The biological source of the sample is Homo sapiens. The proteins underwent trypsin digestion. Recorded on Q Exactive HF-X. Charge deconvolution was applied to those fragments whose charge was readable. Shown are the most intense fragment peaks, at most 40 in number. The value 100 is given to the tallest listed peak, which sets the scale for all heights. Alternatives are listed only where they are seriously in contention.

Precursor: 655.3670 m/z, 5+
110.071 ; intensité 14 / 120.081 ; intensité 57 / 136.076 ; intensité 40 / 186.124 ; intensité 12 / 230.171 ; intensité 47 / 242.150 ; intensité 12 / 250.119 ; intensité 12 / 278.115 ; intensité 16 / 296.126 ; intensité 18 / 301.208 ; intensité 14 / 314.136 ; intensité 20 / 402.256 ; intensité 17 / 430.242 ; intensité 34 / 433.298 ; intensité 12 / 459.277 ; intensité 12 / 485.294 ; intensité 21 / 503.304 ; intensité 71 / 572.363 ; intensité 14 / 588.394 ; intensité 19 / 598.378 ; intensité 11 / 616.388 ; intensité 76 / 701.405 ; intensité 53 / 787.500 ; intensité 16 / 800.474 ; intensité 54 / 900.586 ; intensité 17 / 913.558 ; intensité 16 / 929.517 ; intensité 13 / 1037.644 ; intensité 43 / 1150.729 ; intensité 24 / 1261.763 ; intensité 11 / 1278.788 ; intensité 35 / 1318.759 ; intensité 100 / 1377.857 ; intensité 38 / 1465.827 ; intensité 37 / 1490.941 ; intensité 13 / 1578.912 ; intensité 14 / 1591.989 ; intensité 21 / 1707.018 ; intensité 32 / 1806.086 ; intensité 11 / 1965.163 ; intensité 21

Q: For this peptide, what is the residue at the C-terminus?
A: Arginine, symbol R.

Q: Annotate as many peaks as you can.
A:
mz,ion
430.242,y4
787.500,y5 +K(tmt)
900.586,y6 +L
1037.644,y7 +H
1150.729,y8 +L
1278.788,y9 +Q
1377.857,y10 +V
1490.941,y11 +L
1591.989,y12 +T
1707.018,y13 +D
1806.086,y14 +V
301.208,b1 +(tmt)-A
402.256,b2 +T
503.304,b3 +T
616.388,b4 +L
929.517,b7 +PTD
1261.763,y9-NH3
485.294,b3-H2O
598.378,b4-H2O
588.394,a4
242.150,internal QL
250.119,internal NY-CO
278.115,internal NY
296.126,internal PTD-H2O
314.136,internal PTD
110.071,H immonium
120.081,F immonium
136.076,Y immonium
230.171,cleaved tag

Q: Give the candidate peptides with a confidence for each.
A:
* (tmt)-ATTLPTDFNYNVDTLVQLHLK(tmt)PGTR (confidence 0.99)

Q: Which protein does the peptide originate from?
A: Condensin complex subunit 2 (NCAPH, Q15003), residues 505 to 529.

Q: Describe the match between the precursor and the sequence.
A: Taking 655.3667 as the calculated m/z, the error equals +0.5 ppm.

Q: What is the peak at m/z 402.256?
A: Peak m/z 402.256 -> b2: the first 2 residues (AT), charge 1+.

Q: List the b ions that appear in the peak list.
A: b1, b2, b3, b4 and b7.